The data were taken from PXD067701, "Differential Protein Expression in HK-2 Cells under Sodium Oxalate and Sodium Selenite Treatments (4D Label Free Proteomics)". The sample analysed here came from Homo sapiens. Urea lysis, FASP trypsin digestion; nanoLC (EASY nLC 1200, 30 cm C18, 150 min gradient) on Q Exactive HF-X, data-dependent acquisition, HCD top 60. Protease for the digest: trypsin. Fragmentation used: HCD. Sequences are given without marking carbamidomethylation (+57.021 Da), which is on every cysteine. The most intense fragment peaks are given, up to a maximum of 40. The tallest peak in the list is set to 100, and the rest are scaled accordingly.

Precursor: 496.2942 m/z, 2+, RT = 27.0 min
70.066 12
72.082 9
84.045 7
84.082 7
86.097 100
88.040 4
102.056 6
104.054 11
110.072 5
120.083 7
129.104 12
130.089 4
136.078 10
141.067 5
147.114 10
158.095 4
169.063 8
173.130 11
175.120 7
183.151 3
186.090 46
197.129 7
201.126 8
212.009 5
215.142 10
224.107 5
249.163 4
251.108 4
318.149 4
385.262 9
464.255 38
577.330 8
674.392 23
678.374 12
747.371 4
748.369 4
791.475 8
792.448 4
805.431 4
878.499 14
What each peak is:
147.114  y1+ +K
577.330  y5+
678.374  y6+ +T
791.475  y7+ +I
878.499  y8+ +S
201.126  b2+ +IS
129.104  y1-H2O+
130.089  y1-NH3+
173.130  a2+
84.045  immonium E-H2O
84.082  immonium K-NH3
86.097  immonium L/I
102.056  immonium E
Proposed peptide: ISITTESLK (confident)
Chemical formula: C43H78N10O16; Calculated monoisotopic mass: 990.5597 Da; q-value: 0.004; Source protein: Apoptotic chromatin condensation inducer in the nucleus (ACIN1, Q9UKV3); Protein positions: 864-872; Stretches of unproven order: T5-L8